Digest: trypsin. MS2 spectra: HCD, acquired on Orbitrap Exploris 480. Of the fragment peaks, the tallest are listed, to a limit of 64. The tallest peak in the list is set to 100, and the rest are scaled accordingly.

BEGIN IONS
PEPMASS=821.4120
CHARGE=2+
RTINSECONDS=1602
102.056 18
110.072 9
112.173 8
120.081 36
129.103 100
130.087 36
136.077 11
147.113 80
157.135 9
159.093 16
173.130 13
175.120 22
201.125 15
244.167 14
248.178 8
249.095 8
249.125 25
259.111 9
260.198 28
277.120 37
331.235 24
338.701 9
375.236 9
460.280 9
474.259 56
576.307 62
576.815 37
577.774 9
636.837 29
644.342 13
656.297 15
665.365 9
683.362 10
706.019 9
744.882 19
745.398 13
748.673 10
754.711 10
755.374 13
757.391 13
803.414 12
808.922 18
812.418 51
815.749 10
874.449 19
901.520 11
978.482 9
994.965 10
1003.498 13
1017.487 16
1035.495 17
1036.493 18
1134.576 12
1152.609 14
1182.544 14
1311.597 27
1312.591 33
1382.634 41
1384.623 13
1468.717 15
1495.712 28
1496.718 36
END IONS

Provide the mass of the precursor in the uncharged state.
1640.809 Da, found by subtracting 1.00728 from the m/z and multiplying the difference by 2.

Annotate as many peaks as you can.
147.113 → y1 +K
260.198 → y2 +L
331.235 → y3 +A
460.280 → y4 +E
576.307 → y10++
683.362 → y12++ +VD
277.120 → b2 +EF
1035.495 → b9
1182.544 → b10 +F
1311.597 → b11 +E
656.297 → b11++
1382.634 → b12 +A
1495.712 → b13 +L
129.103 → y1-H2O
130.087 → y1-NH3
1134.576 → y10-NH3
259.111 → b2-H2O
1017.487 → b9-H2O
102.056 → a1
249.125 → a2
812.418 → precursor-H2O++
120.081 → imm F
1036.493 → b9 iso1
1312.591 → b11 iso1
1496.718 → b13 iso1

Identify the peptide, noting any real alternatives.
EFVDTRTEGFEALK
Confidence in the match: high